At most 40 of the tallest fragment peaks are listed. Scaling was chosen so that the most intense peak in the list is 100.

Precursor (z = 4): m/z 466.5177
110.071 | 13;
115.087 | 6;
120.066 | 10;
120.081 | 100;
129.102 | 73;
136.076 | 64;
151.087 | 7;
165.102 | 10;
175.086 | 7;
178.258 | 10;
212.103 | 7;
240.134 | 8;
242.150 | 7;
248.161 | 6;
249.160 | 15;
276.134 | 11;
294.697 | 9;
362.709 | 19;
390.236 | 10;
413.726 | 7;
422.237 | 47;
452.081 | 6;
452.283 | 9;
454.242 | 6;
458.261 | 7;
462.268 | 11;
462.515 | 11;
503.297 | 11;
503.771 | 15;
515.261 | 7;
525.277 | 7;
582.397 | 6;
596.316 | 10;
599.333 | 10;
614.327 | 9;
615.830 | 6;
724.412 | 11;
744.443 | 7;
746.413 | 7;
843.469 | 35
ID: FQKVLQLYPNNKAAKT (confidence 0.99)
Mass error: +0.1 ppm; Explained intensity: 59%; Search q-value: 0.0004; Source protein: Peptidyl-prolyl cis-trans isomerase FKBP4 (FKBP4, Q02790); Residues: 376-391; Species: Homo sapiens
Marked peaks: 120.066 (y1) | 248.161 (y2) | 390.236 (y4) | 746.413 (y7) | 843.469 (y8) | 422.237 (y8(2+)) | 503.771 (y9(2+)) | 276.134 (b2) | 503.297 (b4) | 744.443 (b6) | 413.726 (y8-NH3(2+)) | 615.830 (y11-NH3(2+)) | 212.103 (internal PN) | 242.150 (internal LQ) | 454.242 (internal PNNK) | 525.277 (internal PNNKA) | 596.316 (internal PNNKAA) | 120.081 (immonium F) | 136.076 (immonium Y)

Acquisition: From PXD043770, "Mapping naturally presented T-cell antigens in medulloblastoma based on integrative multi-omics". The sample under study is from Homo sapiens. Sample details: material: brain tumor tissue; clinical group: medulloblastoma; extract: HLA class II immunoprecipitation (Tü39 and L243). Digestion protocol: none (no protease). Recorded with HCD fragmentation (instrument: Orbitrap Fusion Lumos).